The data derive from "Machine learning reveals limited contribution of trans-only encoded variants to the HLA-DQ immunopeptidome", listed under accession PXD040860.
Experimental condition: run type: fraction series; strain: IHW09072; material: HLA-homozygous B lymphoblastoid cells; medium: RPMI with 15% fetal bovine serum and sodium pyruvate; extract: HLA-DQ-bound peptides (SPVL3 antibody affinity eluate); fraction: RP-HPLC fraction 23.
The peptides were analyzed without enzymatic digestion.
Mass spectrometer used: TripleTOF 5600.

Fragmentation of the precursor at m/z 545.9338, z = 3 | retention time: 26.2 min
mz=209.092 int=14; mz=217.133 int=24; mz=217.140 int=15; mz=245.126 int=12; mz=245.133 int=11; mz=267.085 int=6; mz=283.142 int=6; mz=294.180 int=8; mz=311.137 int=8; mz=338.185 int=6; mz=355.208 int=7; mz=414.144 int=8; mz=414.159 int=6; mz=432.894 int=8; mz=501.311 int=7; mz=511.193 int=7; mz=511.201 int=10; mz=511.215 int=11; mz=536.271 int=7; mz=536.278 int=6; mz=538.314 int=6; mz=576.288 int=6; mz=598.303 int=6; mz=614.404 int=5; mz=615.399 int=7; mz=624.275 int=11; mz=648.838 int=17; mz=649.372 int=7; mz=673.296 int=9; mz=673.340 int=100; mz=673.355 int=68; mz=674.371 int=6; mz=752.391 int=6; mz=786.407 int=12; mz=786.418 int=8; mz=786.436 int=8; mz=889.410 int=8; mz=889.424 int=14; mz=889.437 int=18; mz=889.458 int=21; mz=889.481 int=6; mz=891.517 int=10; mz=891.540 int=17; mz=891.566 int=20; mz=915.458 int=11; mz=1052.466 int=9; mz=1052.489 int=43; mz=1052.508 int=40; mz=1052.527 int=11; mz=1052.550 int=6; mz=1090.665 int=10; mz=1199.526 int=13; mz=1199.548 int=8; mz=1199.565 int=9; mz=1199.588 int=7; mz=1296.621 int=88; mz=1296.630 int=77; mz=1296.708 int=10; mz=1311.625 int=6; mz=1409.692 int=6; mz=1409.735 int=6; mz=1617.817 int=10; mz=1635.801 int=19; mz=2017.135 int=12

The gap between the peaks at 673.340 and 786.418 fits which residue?
The gap is 113.078, which matches leucine or isoleucine (L/I), residue mass 113.084.

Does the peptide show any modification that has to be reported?
No.

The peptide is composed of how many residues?
It has 13 residues.

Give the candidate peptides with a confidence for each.
EPIPFYCIPTRYH (prob. 0.99)

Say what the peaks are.
209.092 -> b2-18, 355.208 -> int(PTR), 414.144 -> int(FYC), 511.201 -> int(PFYC), 576.288 -> y4, 673.340 -> y5, 786.418 -> y6, 889.437 -> y7, 1052.489 -> y8, 1199.565 -> y9, 1296.621 -> y10, 1409.692 -> y11, 1635.801 -> prec

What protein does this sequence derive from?
Toll-like receptor 10 (TLR10, Q9BXR5), residues 731 to 743.

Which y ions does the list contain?
y4, y5, y6, y7, y8, y9, y10 and y11.

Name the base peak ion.
Ion: y5. m/z: 673.340. Corresponds to the last 5 residues (PTRYH), charge 1+.

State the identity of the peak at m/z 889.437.
The peak at m/z 889.437 comes from y7, that is, the last 7 residues (CIPTRYH), charge 1+.